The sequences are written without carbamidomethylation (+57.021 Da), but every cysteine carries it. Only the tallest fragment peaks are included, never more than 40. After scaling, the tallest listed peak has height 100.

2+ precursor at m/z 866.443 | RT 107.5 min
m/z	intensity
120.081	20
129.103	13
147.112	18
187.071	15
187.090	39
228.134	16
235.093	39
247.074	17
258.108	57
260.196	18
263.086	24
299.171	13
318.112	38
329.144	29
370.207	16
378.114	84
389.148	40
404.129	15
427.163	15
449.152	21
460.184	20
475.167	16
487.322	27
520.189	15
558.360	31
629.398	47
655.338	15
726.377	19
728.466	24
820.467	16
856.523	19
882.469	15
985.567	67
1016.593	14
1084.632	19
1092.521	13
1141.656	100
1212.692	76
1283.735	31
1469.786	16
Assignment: MMDAAAGVEQVAANIIK
How sure: confident
Alternatives: none in contention
Formula: C73H126N20O24S2
Calculated monoisotopic mass: 1730.8695 Da
Intensity explained: 81%
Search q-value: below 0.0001
Measured neutral mass: 1730.871 Da
Matched peaks: {"y1-H2O": 129.10, "y1": 147.11, "int DA": 187.07, "int QV": 228.13, "a2": 235.09, "int MD": 247.07, "int EQ": 258.11, "y2": 260.20, "b2": 263.09, "int QVA": 299.17, "int MDA": 318.11, "int DAAA": 329.14, "int QVAA": 370.21, "b3": 378.11, "int MDAA": 389.15, "b4": 449.15, "y4": 487.32, "b5": 520.19, "y5": 558.36, "y6": 629.40, "y7": 728.47, "y8": 856.52, "y9": 985.57, "y10": 1084.63, "y11": 1141.66, "y12": 1212.69, "y13": 1283.74, "y15": 1469.79}

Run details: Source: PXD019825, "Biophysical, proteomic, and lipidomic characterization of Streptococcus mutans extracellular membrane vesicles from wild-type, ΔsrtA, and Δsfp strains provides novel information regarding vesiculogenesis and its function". The analysed material came from Streptococcus mutans serotype C. Protease used: trypsin. Which instrument? Q Exactive HF.